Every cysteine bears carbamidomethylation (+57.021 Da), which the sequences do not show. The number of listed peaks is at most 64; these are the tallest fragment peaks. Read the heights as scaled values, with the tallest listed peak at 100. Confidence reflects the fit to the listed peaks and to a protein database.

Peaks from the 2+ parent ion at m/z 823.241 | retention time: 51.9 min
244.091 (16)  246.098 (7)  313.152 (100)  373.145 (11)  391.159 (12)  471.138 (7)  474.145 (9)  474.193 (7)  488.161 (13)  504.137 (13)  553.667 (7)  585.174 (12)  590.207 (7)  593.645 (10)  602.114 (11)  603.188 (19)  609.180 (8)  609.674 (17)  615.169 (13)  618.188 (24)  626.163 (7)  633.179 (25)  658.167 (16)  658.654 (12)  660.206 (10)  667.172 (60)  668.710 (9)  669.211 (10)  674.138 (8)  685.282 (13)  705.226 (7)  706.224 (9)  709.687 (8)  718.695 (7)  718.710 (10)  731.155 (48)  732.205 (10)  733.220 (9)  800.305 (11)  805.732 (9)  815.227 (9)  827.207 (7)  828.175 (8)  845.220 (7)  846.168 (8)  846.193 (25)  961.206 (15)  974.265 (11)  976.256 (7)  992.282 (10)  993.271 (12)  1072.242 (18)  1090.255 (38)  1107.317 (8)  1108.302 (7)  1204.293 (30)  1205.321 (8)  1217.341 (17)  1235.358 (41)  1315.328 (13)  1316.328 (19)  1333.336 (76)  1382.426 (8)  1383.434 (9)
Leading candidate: GDM(+15.99)S(+79.97)DEDDENEFF
Assignment confidence: 0.99
PTMs: oxidation on M3 and phosphorylation on S4
Formula: C63H85N14O34PS
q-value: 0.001
From protein: Oxysterol-binding protein 1 (OSBP, P22059)
Protein positions: 348-360
Peak labels:
244.091 (16)[EN internal]  246.098 (7)[none]  313.152 (100)[y2]  373.145 (11)[none]  391.159 (12)[NEF internal]  471.138 (7)[none]  474.145 (9)[DDEN internal]  474.193 (7)[none]  488.161 (13)[DENE internal]  504.137 (13)[b5-H3PO4]  553.667 (7)[none]  585.174 (12)[none]  590.207 (7)[none]  593.645 (10)[none]  602.114 (11)[b5]  603.188 (19)[none]  609.180 (8)[none]  609.674 (17)[none]  615.169 (13)[none]  618.188 (24)[none]  626.163 (7)[none]  633.179 (25)[b6-H3PO4]  658.167 (16)[none]  658.654 (12)[none]  660.206 (10)[none]  667.172 (60)[none]  668.710 (9)[none]  669.211 (10)[none]  674.138 (8)[none]  685.282 (13)[y5]  705.226 (7)[none]  706.224 (9)[none]  709.687 (8)[none]  718.695 (7)[none]  718.710 (10)[none]  731.155 (48)[b6]  732.205 (10)[none]  733.220 (9)[none]  800.305 (11)[y6]  805.732 (9)[none]  815.227 (9)[none]  827.207 (7)[none]  828.175 (8)[b7-H2O]  845.220 (7)[none]  846.168 (8)[none]  846.193 (25)[b7]  961.206 (15)[b8]  974.265 (11)[none]  976.256 (7)[none]  992.282 (10)[b9-H3PO4]  993.271 (12)[none]  1072.242 (18)[b9-H2O]  1090.255 (38)[b9]  1107.317 (8)[none]  1108.302 (7)[none]  1204.293 (30)[b10]  1205.321 (8)[none]  1217.341 (17)[none]  1235.358 (41)[b11-H3PO4]  1315.328 (13)[b11-H2O]  1316.328 (19)[b11-H2O 13C]  1333.336 (76)[b11]  1382.426 (8)[b12-H3PO4]  1383.434 (9)[b12-H3PO4 13C]

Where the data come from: Sample: Homo sapiens. The digesting enzyme was trypsin. Acquisition instrument: autoflex.